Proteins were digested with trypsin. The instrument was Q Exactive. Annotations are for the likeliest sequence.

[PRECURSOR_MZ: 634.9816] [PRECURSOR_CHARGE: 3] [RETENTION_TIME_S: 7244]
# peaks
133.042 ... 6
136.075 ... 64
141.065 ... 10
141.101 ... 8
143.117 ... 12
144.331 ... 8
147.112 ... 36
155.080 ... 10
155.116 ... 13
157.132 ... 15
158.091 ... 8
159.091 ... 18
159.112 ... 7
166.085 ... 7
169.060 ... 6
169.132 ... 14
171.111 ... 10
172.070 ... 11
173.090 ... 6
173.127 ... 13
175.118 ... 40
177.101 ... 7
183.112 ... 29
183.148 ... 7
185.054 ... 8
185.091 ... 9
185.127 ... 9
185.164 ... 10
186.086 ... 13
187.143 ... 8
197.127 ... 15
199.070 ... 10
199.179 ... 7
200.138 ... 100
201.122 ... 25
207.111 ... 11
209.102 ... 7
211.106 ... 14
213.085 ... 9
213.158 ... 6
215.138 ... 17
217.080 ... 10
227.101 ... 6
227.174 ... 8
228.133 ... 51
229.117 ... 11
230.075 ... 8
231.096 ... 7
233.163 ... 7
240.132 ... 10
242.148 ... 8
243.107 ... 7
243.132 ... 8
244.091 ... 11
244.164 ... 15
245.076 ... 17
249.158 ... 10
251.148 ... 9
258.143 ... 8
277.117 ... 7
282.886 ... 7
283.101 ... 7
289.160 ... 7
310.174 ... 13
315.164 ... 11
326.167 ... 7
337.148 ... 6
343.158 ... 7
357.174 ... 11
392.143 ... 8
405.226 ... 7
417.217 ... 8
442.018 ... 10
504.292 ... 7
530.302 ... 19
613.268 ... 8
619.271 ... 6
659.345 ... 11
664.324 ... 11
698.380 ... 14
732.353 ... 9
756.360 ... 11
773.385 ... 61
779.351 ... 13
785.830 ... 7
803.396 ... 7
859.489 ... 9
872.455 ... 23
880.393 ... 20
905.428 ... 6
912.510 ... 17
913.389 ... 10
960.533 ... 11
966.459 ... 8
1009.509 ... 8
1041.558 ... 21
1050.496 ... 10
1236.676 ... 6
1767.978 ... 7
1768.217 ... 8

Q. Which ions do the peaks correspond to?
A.
ion	m/z
y1 +R	175.118
y2 +N	289.160
y3 +Q	417.217
y4 +L	530.302
y5 +E	659.345
y6 +N	773.385
y7 +V	872.455
b2 +NL	228.133
b3 +D	343.158
b5 +EF	619.271
b6 +L	732.353
y1-NH3	158.091
y6-NH3	756.360
b2-NH3	211.106
a2	200.138
a3	315.164
internal NEL	357.174
internal DEF	392.143

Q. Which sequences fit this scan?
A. NLDEFLGNQVNELQNR - 0.99

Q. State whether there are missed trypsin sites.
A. None present.

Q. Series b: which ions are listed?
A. b2, b3, b5 and b6.